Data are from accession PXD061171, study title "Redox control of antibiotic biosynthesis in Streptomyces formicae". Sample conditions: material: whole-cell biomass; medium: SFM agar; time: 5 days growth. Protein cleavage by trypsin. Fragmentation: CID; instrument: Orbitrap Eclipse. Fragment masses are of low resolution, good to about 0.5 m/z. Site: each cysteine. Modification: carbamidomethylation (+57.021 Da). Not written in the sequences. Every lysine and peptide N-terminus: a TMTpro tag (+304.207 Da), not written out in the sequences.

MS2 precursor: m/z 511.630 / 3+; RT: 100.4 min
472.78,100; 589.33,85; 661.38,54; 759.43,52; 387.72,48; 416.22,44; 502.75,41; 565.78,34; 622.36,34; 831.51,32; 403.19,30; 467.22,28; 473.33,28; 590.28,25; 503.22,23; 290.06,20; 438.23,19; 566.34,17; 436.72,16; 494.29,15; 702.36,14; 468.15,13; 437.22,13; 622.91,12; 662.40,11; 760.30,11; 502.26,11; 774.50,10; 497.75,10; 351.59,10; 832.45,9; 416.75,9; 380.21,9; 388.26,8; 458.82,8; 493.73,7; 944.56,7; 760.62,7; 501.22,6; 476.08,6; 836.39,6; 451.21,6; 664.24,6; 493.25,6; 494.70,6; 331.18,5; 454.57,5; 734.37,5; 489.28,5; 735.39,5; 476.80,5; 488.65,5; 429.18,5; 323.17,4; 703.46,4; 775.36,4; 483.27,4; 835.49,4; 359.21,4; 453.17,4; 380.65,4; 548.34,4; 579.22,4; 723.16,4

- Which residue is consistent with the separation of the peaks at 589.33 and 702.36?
  The observed gap, 113.03, agrees with the residue mass of leucine or isoleucine (L/I), 113.08.

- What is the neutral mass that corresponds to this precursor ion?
  By the relation M = (m/z − 1.00728) × 3, M is 1531.868 Da.

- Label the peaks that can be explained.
    290.06 y2
  403.19 y3
  589.33 y4
  702.36 y5
  351.59 y5(2+)
  759.43 y6
  380.21 y6(2+)
  436.72 y7(2+)
  493.25 y8(2+)
  548.34 b3
  661.38 b4
  774.50 b5
  387.72 b5(2+)
  831.51 b6
  416.22 b6(2+)
  944.56 b7
  472.78 b7(2+)
  565.78 b8(2+)
  622.36 b9(2+)
  590.28 y4 iso1
  662.40 b4 iso1
  703.46 y5 iso1
  760.30 y6 iso1
  775.36 b5 iso1
  832.45 b6 iso1

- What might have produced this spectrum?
  DAGLLGIWLDR (confidence 99%)